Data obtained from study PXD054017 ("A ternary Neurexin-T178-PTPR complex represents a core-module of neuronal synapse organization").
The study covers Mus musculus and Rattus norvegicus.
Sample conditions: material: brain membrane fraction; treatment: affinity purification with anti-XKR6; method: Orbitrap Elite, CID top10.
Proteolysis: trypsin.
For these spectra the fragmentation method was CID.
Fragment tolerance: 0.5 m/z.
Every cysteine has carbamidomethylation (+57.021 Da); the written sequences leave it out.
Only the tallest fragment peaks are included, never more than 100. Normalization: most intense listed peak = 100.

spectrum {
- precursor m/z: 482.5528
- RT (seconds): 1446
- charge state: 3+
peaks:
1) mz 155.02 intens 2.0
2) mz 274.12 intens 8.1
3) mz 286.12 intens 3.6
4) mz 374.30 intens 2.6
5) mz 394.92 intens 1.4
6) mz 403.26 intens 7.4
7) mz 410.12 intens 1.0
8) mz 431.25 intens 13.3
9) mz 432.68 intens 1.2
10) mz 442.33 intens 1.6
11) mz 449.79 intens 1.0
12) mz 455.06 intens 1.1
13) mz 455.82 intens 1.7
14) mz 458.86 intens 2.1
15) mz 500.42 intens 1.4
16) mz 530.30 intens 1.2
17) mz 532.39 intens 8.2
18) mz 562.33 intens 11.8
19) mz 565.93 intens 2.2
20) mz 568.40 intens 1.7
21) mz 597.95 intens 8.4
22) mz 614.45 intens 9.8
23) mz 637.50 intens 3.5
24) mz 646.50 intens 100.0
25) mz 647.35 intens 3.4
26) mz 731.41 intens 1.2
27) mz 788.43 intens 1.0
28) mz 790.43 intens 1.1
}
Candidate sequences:
- GPPMM[Oxidation]GAGYGHGAAR (85%)
- GPPM[Oxidation]MGAGYGHGAAR (15%)
These differ only in where the modification sits.
Mods: oxidation on M5 | Formula: C60H92N20O18S2 | Theoretical neutral mass: 1444.6340 Da | Explained intensity: 65% | Cleavages seen: 8 of 14
Peak labels for the leading candidate: 155.02 = b2 | 374.30 = y4 | 458.86 = y10 2+ | 530.30 = b5 | 532.39 = y11 2+ | 568.40 = y6 | 597.95 = y12 2+ | 637.50 = y13-H2O 2+ | 646.50 = y13 2+ | 731.41 = y7 | 788.43 = y8